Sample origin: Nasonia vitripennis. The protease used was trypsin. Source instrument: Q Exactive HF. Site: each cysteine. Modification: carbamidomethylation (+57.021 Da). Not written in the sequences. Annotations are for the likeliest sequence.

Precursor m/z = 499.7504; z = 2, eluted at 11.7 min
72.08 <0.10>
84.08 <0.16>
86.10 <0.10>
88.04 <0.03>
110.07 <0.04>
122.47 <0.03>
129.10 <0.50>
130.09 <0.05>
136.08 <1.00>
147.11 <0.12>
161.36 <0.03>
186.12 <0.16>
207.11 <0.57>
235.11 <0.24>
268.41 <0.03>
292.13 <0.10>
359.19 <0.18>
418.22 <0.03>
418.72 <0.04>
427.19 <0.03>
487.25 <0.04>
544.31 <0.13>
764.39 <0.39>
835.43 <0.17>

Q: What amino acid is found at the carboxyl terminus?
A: That is lysine (K).

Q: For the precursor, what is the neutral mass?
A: Mass (neutral) 997.486 Da, computed as (m/z − 1.00728) × 2.

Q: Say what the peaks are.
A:
147.11,y1 +K
359.19,y3 +PD
544.31,y5 +GK
764.39,y7 +GY
835.43,y8 +A
418.22,y8^2
235.11,b2 +YA
292.13,b3 +G
129.10,y1-18
130.09,y1-17
207.11,a2
186.12,int GK
84.08,imm K-17
88.04,imm D
136.08,imm Y

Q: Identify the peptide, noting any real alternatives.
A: YAGYGKPDK
Confidence in the match: 0.99
Could also be: none close

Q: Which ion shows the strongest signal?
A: The ion imm Y accounts for m/z 136.08: the immonium ion of tyrosine.

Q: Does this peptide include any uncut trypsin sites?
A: None present.